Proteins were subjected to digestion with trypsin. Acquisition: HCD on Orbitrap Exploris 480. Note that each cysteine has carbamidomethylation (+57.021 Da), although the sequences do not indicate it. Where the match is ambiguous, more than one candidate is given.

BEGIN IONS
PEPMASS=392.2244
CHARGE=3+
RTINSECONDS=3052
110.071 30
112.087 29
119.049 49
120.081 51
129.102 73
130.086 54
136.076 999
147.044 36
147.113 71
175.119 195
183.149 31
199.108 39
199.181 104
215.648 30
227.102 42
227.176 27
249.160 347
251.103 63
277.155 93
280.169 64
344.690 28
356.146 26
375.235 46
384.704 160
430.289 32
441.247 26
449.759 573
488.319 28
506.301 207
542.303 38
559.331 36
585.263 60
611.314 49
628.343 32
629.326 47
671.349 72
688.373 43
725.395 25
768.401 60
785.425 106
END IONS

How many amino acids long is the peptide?
9 residues long.

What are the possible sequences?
{"YLLPEEVRR": "99%"}

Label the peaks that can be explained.
immonium R-NH3 at 112.09; immonium Y at 136.08; y1 at 175.12; internal PE-CO at 199.11; internal LL-CO at 199.18; y3++ at 215.65; internal PE at 227.10; internal LL at 227.18; a2 at 249.16; b2 at 277.16; y4++ at 280.17; y5++ at 344.69; internal PEE at 356.15; y6-NH3++ at 384.70; y3 at 430.29; y7-NH3++ at 441.25; y7++ at 449.76; y8++ at 506.30; y4-NH3 at 542.30; y4 at 559.33; internal PEEVR at 611.31; y5-NH3 at 671.35; y5 at 688.37; y6-NH3 at 768.40; y6 at 785.43

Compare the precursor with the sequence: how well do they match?
Calculation gives m/z 392.2241, hence an error of +0.6 ppm.